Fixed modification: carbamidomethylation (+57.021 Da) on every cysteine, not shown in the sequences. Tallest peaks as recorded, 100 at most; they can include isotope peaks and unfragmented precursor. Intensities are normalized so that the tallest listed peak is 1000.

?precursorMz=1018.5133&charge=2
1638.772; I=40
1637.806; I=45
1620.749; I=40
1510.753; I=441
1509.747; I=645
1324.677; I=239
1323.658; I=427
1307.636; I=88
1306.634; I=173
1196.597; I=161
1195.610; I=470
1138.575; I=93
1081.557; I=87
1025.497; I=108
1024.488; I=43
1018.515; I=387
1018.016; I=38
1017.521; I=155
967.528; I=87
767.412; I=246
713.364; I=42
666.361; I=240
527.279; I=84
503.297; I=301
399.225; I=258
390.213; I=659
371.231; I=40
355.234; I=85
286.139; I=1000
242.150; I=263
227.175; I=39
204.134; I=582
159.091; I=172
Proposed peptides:
1) GDLLQWQNNSLTYLWGK [0.99]
Molecular formula: C94H138N24O27
Mass error: -2.1 ppm
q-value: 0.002
Specificity: one end was not made by the enzyme
Fragment assignments: 159.09 is W immonium | 204.13 is y2 | 227.18 is internal LL | 242.15 is internal LQ | 286.14 is b3 | 355.23 is internal LLQ | 371.23 is a4 | 390.21 is y3 | 399.23 is b4 | 503.30 is y4 | 527.28 is b5 | 666.36 is y5 | 713.36 is b6 | 767.41 is y6 | 967.53 is y8 | 1018.52 is parent++ | 1081.56 is y9 | 1195.61 is y10 | 1306.63 is y11-NH3 | 1307.64 is y11-NH3 iso1 | 1323.66 is y11 | 1509.75 is y12 | 1510.75 is y12 iso1 | 1637.81 is y13

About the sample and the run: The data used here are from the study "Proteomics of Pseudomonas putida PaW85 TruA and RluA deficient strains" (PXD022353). Material from Pseudomonas putida KT2440 was analysed. Experimental condition: strain: PaW85 (KT2440 isogenic); material: whole cells; genotype: rluA deletion; medium: M9 glucose + casamino acids; time: mid-log phase. The peptides result from digestion with trypsin. Spectrometer: LTQ Orbitrap XL.